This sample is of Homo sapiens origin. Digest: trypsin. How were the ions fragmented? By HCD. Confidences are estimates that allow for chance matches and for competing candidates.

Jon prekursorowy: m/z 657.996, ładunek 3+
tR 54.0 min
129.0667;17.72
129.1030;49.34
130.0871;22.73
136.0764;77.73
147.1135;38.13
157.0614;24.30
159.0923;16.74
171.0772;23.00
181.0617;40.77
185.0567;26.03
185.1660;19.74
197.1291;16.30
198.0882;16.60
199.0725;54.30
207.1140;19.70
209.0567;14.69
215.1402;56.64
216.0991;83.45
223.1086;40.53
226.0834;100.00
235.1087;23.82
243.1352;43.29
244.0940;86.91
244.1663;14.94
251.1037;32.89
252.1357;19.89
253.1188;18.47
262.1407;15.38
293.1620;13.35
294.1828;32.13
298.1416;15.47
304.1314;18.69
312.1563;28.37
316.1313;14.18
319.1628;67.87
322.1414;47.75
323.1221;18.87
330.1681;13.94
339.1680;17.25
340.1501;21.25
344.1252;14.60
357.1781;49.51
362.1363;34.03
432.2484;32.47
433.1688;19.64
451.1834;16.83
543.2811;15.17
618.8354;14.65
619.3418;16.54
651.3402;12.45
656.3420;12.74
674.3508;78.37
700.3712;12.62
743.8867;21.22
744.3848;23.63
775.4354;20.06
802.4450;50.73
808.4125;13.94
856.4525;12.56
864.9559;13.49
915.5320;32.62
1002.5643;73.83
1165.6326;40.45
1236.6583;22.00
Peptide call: NELESYAYSLKNQIGDK
Confidence in the match: very high, 99%
Alternatives: none
Chemical formula: C86H134N22O31
Calculated monoisotopic mass: 1970.9585 Da
Bond coverage: 14 of 16
Taxon: Homo sapiens
Precursor neutral mass: 1970.966 Da
Identified fragments:
147.1135 y1 +K
262.1407 y2 +D
319.1628 y3 +G
432.2484 y4 +I
674.3508 y6 +NQ
802.4450 y7 +K
915.5320 y8 +L
1002.5643 y9 +S
1165.6326 y10 +Y
1236.6583 y11 +A
618.8354 y11 2+
700.3712 y12 2+ +Y
743.8867 y13 2+ +S
808.4125 y14 2+ +E
864.9559 y15 2+ +L
244.0940 b2 +NE
357.1781 b3 +L
129.1030 y1-H2O
130.0871 y1-NH3
543.2811 y5-NH3
656.3420 y6-H2O
226.0834 b2-H2O
339.1680 b3-H2O
340.1501 b3-NH3
216.0991 a2
207.1140 YA-CO internal
215.1402 EL-CO internal
223.1086 SY-CO internal
235.1087 YA internal
243.1352 EL internal
251.1037 SY internal
304.1314 SYA-H2O internal
312.1563 LES-H2O internal
322.1414 SYA internal
330.1681 LES internal
451.1834 ESYA internal
136.0764 immonium Y
619.3418 y11 2+ M+1
744.3848 y13 2+ M+1